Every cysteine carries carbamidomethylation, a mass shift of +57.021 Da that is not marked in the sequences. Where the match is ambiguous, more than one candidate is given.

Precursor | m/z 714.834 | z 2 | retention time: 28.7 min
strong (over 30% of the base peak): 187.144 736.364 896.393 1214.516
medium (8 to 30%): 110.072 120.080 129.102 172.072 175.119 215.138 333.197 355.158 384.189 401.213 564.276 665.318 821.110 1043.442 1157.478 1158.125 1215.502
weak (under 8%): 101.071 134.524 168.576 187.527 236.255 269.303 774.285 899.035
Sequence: TLGNFCATYPER
Conf.: 0.99
Molecular formula: C62H93N17O20S; Calculated mass: 1427.6503 Da; Matched intensity: 72%; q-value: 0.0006; Protein match: Putative iron-sulfur cluster-binding protein (HMP0721_2473, E6MKD7)
Peak annotations: y1 = 175.119; y3 = 401.213; y4 = 564.276; y5 = 665.318; y6 = 736.364; y7 = 896.393; y8 = 1043.442; y10 = 1214.516; b2 = 215.138; y3-NH3 = 384.189; a2 = 187.144; int. GN = 172.072; imm. F = 120.080

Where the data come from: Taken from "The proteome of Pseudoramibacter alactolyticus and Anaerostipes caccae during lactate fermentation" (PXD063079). The study covers Anaerostipes caccae and Pseudoramibacter alactolyticus. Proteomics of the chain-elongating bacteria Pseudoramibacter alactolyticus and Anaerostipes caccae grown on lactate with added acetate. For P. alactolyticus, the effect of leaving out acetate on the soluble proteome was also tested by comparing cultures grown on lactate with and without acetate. Sample conditions: material: cells; time: mid-exponential phase. The digesting enzyme was trypsin. Instrument used: Q Exactive. Fragmentation used: HCD.